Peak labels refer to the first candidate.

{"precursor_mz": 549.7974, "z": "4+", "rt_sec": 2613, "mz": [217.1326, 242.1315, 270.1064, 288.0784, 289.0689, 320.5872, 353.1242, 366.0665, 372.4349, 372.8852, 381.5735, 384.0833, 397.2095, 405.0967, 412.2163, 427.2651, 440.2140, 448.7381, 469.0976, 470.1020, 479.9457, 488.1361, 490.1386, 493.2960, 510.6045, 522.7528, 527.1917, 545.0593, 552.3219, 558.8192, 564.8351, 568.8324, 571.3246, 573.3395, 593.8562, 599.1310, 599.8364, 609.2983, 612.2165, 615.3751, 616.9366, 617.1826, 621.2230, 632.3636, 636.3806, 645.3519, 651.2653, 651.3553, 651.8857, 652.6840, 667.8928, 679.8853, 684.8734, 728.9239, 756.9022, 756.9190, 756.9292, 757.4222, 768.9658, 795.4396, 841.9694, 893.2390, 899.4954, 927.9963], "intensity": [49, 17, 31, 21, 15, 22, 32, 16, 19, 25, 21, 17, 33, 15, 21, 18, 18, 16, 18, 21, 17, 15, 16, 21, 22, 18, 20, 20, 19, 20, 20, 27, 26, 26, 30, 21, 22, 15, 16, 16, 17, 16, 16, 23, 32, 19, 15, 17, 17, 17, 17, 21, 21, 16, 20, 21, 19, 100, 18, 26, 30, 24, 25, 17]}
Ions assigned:
636.3806: y5
493.2960: y8(2+)
558.8192: y9(2+)
372.8852: y9(3+)
615.3751: y10(2+)
679.8853: y11(2+)
756.9190: y13(2+)
841.9694: y15(2+)
899.4954: y16(2+)
927.9963: y17(2+)
651.3553: y18(3+)
217.1326: a2
270.1064: internal PGD
397.2095: internal IGPE
440.2140: internal PGDGI
Ranked matches:
  MIPGDGIGPELMLHVKSVFR (99%)
Theoretical neutral mass: 2195.1595 Da
Mass error: +0.5 ppm
Matched intensity: 27%
Backbone bonds with an ion: 10 of 19
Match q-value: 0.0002
Source protein: Isocitrate dehydrogenase [NAD] subunit gamma 1, mitochondrial (Idh3g, P70404)
Protein positions: 59-78
Taxon: Mus musculus
Order not shown by the fragments: M1-I2, G6-I7, G8-P9, L13-V15, K16-R20

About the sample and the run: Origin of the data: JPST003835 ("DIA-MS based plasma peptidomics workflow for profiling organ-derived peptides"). Sample from Mus musculus. Experimental condition: material: kidney; extract: endogenous peptide extract. Peptides analyzed as is, no protease digest. Note that the instrument was timsTOF HT.